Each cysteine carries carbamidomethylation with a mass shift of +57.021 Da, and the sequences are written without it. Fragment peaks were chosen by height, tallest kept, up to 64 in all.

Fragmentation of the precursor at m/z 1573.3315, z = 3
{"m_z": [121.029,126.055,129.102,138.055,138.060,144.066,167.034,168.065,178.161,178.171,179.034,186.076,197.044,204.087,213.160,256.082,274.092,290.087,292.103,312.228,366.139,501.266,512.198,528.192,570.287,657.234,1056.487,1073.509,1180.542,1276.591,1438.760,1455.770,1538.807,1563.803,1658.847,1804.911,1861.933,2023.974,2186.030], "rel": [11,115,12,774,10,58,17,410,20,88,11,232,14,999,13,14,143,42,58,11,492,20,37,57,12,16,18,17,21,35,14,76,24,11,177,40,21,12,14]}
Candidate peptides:
#1 VLVAPPSEEANTTK, glycosylated (about 3260 Da of glycan, composition uncertain), taking the precursor as the M+2 isotope peak, 0.90
Fragment ions: 1073.509 [y10] | 213.160 [b2] | 312.228 [b3] | 129.102 [y1-H2O] | 1056.487 [y10-NH3] | 138.055 [HexNAc fragment] | 144.066 [HexNAc fragment] | 168.065 [HexNAc-2H2O] | 186.076 [HexNAc-H2O] | 204.087 [HexNAc] | 274.092 [NeuAc-H2O] | 292.103 [NeuAc] | 366.139 [HexHexNAc] | 512.198 [HexHexNAcFuc] | 528.192 [Hex2HexNAc] | 657.234 [HexHexNAcNeuAc] | 1455.770 [Y0] | 1658.847 [Y1] | 1804.911 [Y1+Fuc] | 1861.933 [Y2] | 2023.974 [Y3] | 2186.030 [Y4]

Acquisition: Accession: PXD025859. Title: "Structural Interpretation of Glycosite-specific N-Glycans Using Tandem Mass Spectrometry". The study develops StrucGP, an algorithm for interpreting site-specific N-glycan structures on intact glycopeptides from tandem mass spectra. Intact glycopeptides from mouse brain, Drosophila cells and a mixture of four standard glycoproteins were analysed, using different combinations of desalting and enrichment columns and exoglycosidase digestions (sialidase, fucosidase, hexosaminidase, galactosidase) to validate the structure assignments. Sample details: organism: Mus musculus; material: brain; treatment: untreated; extract: C18 desalting, MAX then HILIC glycopeptide enrichment. The digestion used trypsin. Note that the data were acquired on Orbitrap Fusion Lumos with HCD fragmentation.